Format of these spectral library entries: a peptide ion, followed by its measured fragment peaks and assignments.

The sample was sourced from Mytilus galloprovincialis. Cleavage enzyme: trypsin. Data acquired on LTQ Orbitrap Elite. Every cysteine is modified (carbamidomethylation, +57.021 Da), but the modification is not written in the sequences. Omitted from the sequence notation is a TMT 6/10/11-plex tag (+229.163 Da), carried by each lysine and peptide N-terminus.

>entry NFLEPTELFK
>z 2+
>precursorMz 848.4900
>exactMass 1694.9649
|| mz || Relative intensity || Ion ||
|| 136.076 || 117 ||  ||
|| 155.156 || 63 ||  ||
|| 160.912 || 78 ||  ||
|| 180.612 || 80 ||  ||
|| 188.160 || 91 ||  ||
|| 213.660 || 76 ||  ||
|| 219.465 || 63 ||  ||
|| 230.170 || 541 || whole tag ||
|| 231.097 || 72 ||  ||
|| 242.192 || 61 ||  ||
|| 250.546 || 69 ||  ||
|| 253.242 || 855 ||  ||
|| 255.261 || 866 ||  ||
|| 259.275 || 892 ||  ||
|| 261.269 || 999 ||  ||
|| 285.556 || 86 ||  ||
|| 291.041 || 73 ||  ||
|| 306.388 || 68 ||  ||
|| 308.280 || 73 ||  ||
|| 325.066 || 69 ||  ||
|| 329.545 || 65 ||  ||
|| 344.213 || 285 || b1 ||
|| 364.763 || 65 ||  ||
|| 366.108 || 72 ||  ||
|| 370.513 || 83 ||  ||
|| 376.277 || 175 || y1 ||
|| 408.545 || 79 ||  ||
|| 422.800 || 74 ||  ||
|| 436.238 || 73 ||  ||
|| 463.287 || 152 || a2 ||
|| 491.281 || 373 || b2 ||
|| 505.994 || 77 ||  ||
|| 519.897 || 97 ||  ||
|| 523.347 || 193 || y2 ||
|| 571.570 || 90 ||  ||
|| 579.111 || 78 ||  ||
|| 604.367 || 281 || b3 ||
|| 706.415 || 143 ||  ||
|| 721.588 || 92 ||  ||
|| 733.407 || 460 || b4 ||
|| 750.968 || 92 ||  ||
|| 765.473 || 91 || y4 ||
|| 797.427 || 134 ||  ||
|| 803.721 || 91 ||  ||
|| 807.193 || 90 ||  ||
|| 813.442 || 95 || b5-NH3 ||
|| 822.026 || 95 ||  ||
|| 828.845 || 103 ||  ||
|| 836.679 || 91 ||  ||
|| 891.687 || 87 ||  ||
|| 914.986 || 109 ||  ||
|| 963.574 || 647 || y6 ||
|| 1086.292 || 108 ||  ||
|| 1093.492 || 140 ||  ||
|| 1194.012 || 117 ||  ||
|| 1207.693 || 124 ||  ||
|| 1259.621 || 146 ||  ||
|| 1294.430 || 119 ||  ||
|| 1337.190 || 126 ||  ||
|| 1351.317 || 127 ||  ||
|| 1353.770 || 128 ||  ||
|| 1380.559 || 112 ||  ||
|| 1488.001 || 133 ||  ||
|| 1564.691 || 123 ||  ||
Estimated probability: 99%

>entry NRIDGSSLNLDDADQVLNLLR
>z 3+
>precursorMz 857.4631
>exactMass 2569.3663
|| mz || Relative intensity || Ion ||
|| 101.071 || 69 || imm Q ||
|| 110.072 || 90 ||  ||
|| 120.081 || 78 ||  ||
|| 136.076 || 66 ||  ||
|| 175.119 || 413 || y1 ||
|| 200.140 || 117 || internal-LN-CO ||
|| 228.134 || 249 || internal-LN ||
|| 228.171 || 113 ||  ||
|| 230.170 || 300 || whole tag ||
|| 244.093 || 85 || internal-DQ ||
|| 253.242 || 364 ||  ||
|| 257.255 || 588 ||  ||
|| 259.274 || 795 ||  ||
|| 271.177 || 72 || y2-NH3 ||
|| 326.172 || 75 ||  ||
|| 376.277 || 98 ||  ||
|| 486.854 || 77 ||  ||
|| 498.305 || 97 || y4-NH3 ||
|| 515.330 || 164 || y4 ||
|| 628.415 || 460 || y5 ||
|| 711.395 || 78 || b4-NH3 ||
|| 722.227 || 71 ||  ||
|| 727.482 || 182 || y6 ||
|| 728.425 || 237 || b4 ||
|| 768.420 || 120 || b5-NH3 ||
|| 838.510 || 183 || y7-NH3 ||
|| 855.453 || 96 || b6-NH3 ||
|| 855.539 || 817 || y7 ||
|| 929.501 || 71 ||  ||
|| 931.511 || 350 || a7 ||
|| 942.480 || 228 || b7-NH3 ||
|| 959.513 || 272 || b7 ||
|| 970.567 || 532 || y8 ||
|| 991.699 || 68 ||  ||
|| 1030.504 || 116 ||  ||
|| 1041.607 || 706 || y9 ||
|| 1044.600 || 476 || a8 ||
|| 1072.597 || 108 || b8 ||
|| 1074.556 || 111 ||  ||
|| 1090.627 || 72 ||  ||
|| 1156.627 || 999 || y10 ||
|| 1158.637 || 67 || a9 ||
|| 1159.623 || 111 ||  ||
|| 1169.607 || 113 || b9-NH3 ||
|| 1186.636 || 494 || b9 ||
|| 1188.632 || 73 ||  ||
|| 1254.637 || 96 || y11-NH3 ||
|| 1271.653 || 991 || y11 ||
|| 1368.439 || 66 ||  ||
|| 1372.637 || 154 ||  ||
|| 1384.726 || 154 || y12 ||
|| 1385.744 || 269 ||  ||
|| 1395.714 || 95 ||  ||
|| 1399.723 || 353 ||  ||
|| 1482.735 || 74 ||  ||
|| 1498.787 || 103 || y13 ||
|| 1499.777 || 115 || y13 M+1 ||
|| 1529.778 || 100 || b12 ||
|| 1533.338 || 75 ||  ||
|| 1539.007 || 78 ||  ||
|| 1557.538 || 79 ||  ||
|| 1559.722 || 78 ||  ||
|| 1725.865 || 82 ||  ||
|| 1842.941 || 163 || y17 ||
Estimated probability: 99%

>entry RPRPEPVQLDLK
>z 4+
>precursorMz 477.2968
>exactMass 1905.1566
|| mz || Relative intensity || Ion ||
|| 101.071 || 172 || imm Q ||
|| 110.071 || 103 ||  ||
|| 120.081 || 50 ||  ||
|| 136.076 || 26 ||  ||
|| 169.133 || 52 || internal-PV-CO ||
|| 175.156 || 22 ||  ||
|| 188.160 || 28 ||  ||
|| 197.129 || 71 || internal-PV ||
|| 201.123 || 92 ||  ||
|| 214.155 || 24 ||  ||
|| 230.170 || 390 || whole tag ||
|| 248.181 || 34 ||  ||
|| 253.242 || 359 ||  ||
|| 255.249 || 29 ||  ||
|| 255.261 || 393 ||  ||
|| 257.267 || 32 ||  ||
|| 259.275 || 548 ||  ||
|| 289.178 || 25 || b5³⁺ ||
|| 321.530 || 36 || b6³⁺ ||
|| 325.187 || 21 || internal-PVQ ||
|| 331.255 || 27 ||  ||
|| 344.249 || 43 ||  ||
|| 351.311 || 30 ||  ||
|| 369.245 || 21 ||  ||
|| 376.276 || 999 || y1 ||
|| 386.273 || 47 || b1 ||
|| 419.266 || 20 ||  ||
|| 489.360 || 675 || y2 ||
|| 496.318 || 19 ||  ||
|| 499.345 || 20 ||  ||
|| 522.810 || 22 || b7-NH3²⁺ ||
|| 523.327 || 19 ||  ||
|| 560.396 || 26 ||  ||
|| 586.376 || 43 || y3-H2O ||
|| 603.384 || 22 ||  ||
|| 604.387 || 630 || y3 ||
|| 614.371 || 46 ||  ||
|| 629.888 || 21 ||  ||
|| 648.383 || 23 ||  ||
|| 717.471 || 228 || y4 ||
|| 723.459 || 31 ||  ||
|| 794.500 || 41 ||  ||
|| 795.499 || 167 ||  ||
|| 797.505 || 67 ||  ||
|| 828.507 || 56 || y5-NH3 ||
|| 831.466 || 39 ||  ||
|| 845.530 || 21 || y5 ||
|| 848.493 || 137 || b5-NH3 ||
|| 865.520 || 118 || b5 ||
|| 945.545 || 83 || b6-NH3 ||
|| 962.573 || 155 || b6 ||
|| 1016.619 || 115 ||  ||
|| 1032.545 || 25 ||  ||
|| 1033.647 || 599 || a7 ||
|| 1061.640 || 367 || b7 ||
|| 1078.669 || 120 ||  ||
|| 1144.687 || 44 ||  ||
|| 1161.704 || 210 || a8 ||
|| 1172.676 || 77 || b8-NH3 ||
|| 1189.700 || 280 || b8 ||
|| 1274.793 || 82 ||  ||
|| 1400.789 || 104 || b10-NH3 ||
|| 1417.810 || 104 || b10 ||
|| 1774.015 || 46 ||  ||
Estimated probability: 99%

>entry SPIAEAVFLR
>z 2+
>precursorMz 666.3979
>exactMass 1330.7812
|| mz || Relative intensity || Ion ||
|| 102.054 || 42 || imm E ||
|| 110.071 || 70 ||  ||
|| 116.071 || 32 ||  ||
|| 120.081 || 200 || imm F ||
|| 156.114 || 20 ||  ||
|| 175.119 || 269 || y1 ||
|| 183.149 || 92 || internal-PI-CO ||
|| 188.159 || 59 ||  ||
|| 201.087 || 25 || internal-AE ||
|| 211.144 || 51 || internal-PI ||
|| 230.170 || 472 || whole tag ||
|| 233.165 || 56 ||  ||
|| 253.242 || 375 ||  ||
|| 257.255 || 397 ||  ||
|| 259.274 || 544 ||  ||
|| 271.177 || 53 || y2-NH3 ||
|| 272.124 || 62 || internal-AEA ||
|| 282.181 || 39 || internal-PIA ||
|| 287.192 || 27 ||  ||
|| 288.204 || 40 || y2 ||
|| 289.207 || 201 || a1 ||
|| 300.155 || 22 || internal-EAV ||
|| 315.177 || 31 ||  ||
|| 317.202 || 242 || b1 ||
|| 329.237 || 19 ||  ||
|| 343.197 || 23 ||  ||
|| 351.311 || 38 ||  ||
|| 371.192 || 34 || internal-AEAV ||
|| 376.275 || 28 ||  ||
|| 411.224 || 61 || internal-PIAE ||
|| 418.247 || 43 || y3-NH3 ||
|| 435.272 || 71 || y3 ||
|| 454.266 || 20 ||  ||
|| 482.260 || 70 || internal-PIAEA ||
|| 499.342 || 33 || a3 ||
|| 527.339 || 115 || b3 ||
|| 534.339 || 27 || y4 ||
|| 569.295 || 27 ||  ||
|| 581.331 || 74 || internal-PIAEAV ||
|| 598.377 || 142 || b4 ||
|| 605.376 || 167 || y5 ||
|| 699.424 || 55 || a5 ||
|| 727.419 || 305 || b5 ||
|| 734.421 || 36 || y6 ||
|| 770.461 || 38 || a6 ||
|| 798.457 || 429 || b6 ||
|| 805.457 || 196 || y7 ||
|| 809.414 || 19 ||  ||
|| 869.527 || 43 || a7 ||
|| 897.526 || 193 || b7 ||
|| 918.542 || 120 || y8 ||
|| 1015.595 || 688 || y9 ||
|| 1044.586 || 42 || b8 ||
|| 1102.627 || 197 ||  ||
|| 1143.645 || 23 ||  ||
|| 1144.918 || 19 ||  ||
|| 1156.642 || 65 ||  ||
|| 1157.646 || 66 ||  ||
|| 1159.652 || 30 ||  ||
|| 1173.664 || 225 ||  ||
|| 1174.661 || 999 ||  ||
|| 1176.671 || 299 ||  ||
|| 1221.219 || 22 ||  ||
|| 1225.953 || 26 ||  ||
Estimated probability: 99%

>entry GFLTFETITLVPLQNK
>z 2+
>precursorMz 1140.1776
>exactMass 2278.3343
|| mz || Relative intensity || Ion ||
|| 107.565 || 69 ||  ||
|| 120.081 || 101 || imm F ||
|| 161.090 || 74 ||  ||
|| 188.160 || 66 ||  ||
|| 230.170 || 527 || whole tag ||
|| 253.242 || 717 ||  ||
|| 255.261 || 621 ||  ||
|| 261.269 || 916 ||  ||
|| 279.314 || 66 ||  ||
|| 287.193 || 179 || b1 ||
|| 306.360 || 65 ||  ||
|| 343.777 || 67 ||  ||
|| 345.632 || 87 ||  ||
|| 370.643 || 65 ||  ||
|| 376.276 || 94 || y1 ||
|| 406.266 || 192 || a2 ||
|| 433.906 || 67 ||  ||
|| 434.260 || 354 || b2 ||
|| 442.062 || 95 ||  ||
|| 457.873 || 72 ||  ||
|| 490.319 || 239 || y2 ||
|| 506.193 || 68 ||  ||
|| 519.350 || 89 || a3 ||
|| 544.672 || 80 ||  ||
|| 547.344 || 327 || b3 ||
|| 572.125 || 85 ||  ||
|| 586.619 || 92 ||  ||
|| 592.616 || 78 ||  ||
|| 593.044 || 79 ||  ||
|| 595.721 || 82 ||  ||
|| 600.440 || 70 ||  ||
|| 601.978 || 68 ||  ||
|| 604.806 || 69 ||  ||
|| 618.380 || 157 || y3 ||
|| 620.396 || 110 || a4 ||
|| 648.392 || 243 || b4 ||
|| 653.899 || 79 ||  ||
|| 672.441 || 75 ||  ||
|| 760.194 || 77 ||  ||
|| 795.458 || 126 || b5 ||
|| 828.516 || 999 || y5 ||
|| 832.317 || 88 ||  ||
|| 860.494 || 88 ||  ||
|| 896.503 || 91 || a6 ||
|| 924.503 || 608 || b6 ||
|| 997.549 || 143 ||  ||
|| 1007.536 || 158 || b7-H2O ||
|| 1025.550 || 516 || b7 ||
|| 1110.640 || 95 ||  ||
|| 1181.271 || 101 ||  ||
|| 1183.809 || 101 ||  ||
|| 1195.659 || 99 ||  ||
|| 1205.932 || 95 ||  ||
|| 1221.664 || 125 || b9-H2O ||
|| 1239.684 || 562 || b9 ||
|| 1240.261 || 100 ||  ||
|| 1277.215 || 93 ||  ||
|| 1334.754 || 184 || b10-H2O ||
|| 1440.053 || 100 ||  ||
|| 1533.499 || 103 ||  ||
|| 1633.737 || 112 ||  ||
|| 1721.358 || 122 ||  ||
|| 1863.872 || 138 ||  ||
|| 1907.270 || 126 ||  ||
Estimated probability: 99%